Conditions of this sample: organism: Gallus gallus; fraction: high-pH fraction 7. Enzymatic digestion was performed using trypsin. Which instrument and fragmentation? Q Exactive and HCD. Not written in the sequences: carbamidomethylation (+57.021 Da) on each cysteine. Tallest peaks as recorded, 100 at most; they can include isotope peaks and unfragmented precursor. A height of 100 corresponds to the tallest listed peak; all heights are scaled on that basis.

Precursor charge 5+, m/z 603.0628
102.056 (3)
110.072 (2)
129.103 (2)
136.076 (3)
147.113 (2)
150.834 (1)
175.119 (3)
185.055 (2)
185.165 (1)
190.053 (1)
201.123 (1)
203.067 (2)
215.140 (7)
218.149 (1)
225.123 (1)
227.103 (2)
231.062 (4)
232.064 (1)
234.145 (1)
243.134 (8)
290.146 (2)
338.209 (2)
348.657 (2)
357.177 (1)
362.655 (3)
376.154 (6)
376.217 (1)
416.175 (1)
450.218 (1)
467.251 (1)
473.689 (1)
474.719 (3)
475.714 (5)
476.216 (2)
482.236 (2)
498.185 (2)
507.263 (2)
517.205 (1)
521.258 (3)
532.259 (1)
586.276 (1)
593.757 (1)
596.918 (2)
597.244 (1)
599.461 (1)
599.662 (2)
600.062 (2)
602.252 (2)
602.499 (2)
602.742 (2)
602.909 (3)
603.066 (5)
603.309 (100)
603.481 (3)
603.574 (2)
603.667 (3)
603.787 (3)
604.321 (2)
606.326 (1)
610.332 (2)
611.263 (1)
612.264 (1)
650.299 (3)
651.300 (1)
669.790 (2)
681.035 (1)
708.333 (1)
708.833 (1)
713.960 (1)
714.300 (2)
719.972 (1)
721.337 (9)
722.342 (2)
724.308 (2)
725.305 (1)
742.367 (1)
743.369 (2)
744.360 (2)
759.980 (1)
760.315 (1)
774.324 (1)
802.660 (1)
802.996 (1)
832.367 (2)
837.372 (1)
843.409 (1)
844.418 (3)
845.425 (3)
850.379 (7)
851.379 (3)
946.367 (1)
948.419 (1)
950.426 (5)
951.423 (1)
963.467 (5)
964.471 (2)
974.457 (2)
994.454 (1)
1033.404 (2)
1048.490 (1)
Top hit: DREEGHIEQEDEEEEREHEVMTAGK (prob. 0.99)
Calculated mass: 3010.2847 Da; Precursor mass error: -2.3 ppm; Explained intensity: 14%; Cleavages seen: 10 of 24; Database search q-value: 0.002; Protein match: HECT-type E3 ubiquitin transferase (HERC1, A0A8V1A1N8); Residues: 1360-1384; Organism: Gallus gallus; Measured neutral mass: 3010.278 Da; Stretches of unproven order: D1-H6, E8-E10, E14-E17, H18-E19, T22-G24
Explained peaks:
102.056	imm E
110.072	imm H
129.103	y1-H2O
147.113	y1
362.655	b6++
376.217	y4
474.719	b8-H2O++
507.263	y5
596.918	y15+++
599.461	precursor-H2O^5
599.662	precursor-NH3^5
603.066	precursor^5
606.326	y6
669.790	b11++
708.333	y12++
708.833	y12++ isotope
713.960	b17+++
714.300	b17+++ isotope
724.308	b6
725.305	b6 isotope
802.660	b19+++
802.996	b19+++ isotope
837.372	b7
948.419	b8-H2O
Looks chimeric with: ELLEAEASESK, 2+, precursor 603.30. Ions: y2 234.145, b2 243.134, y4 450.218, y5 521.258, y6 650.299, y7 721.337, b8 843.409, y8 850.379, y9 963.467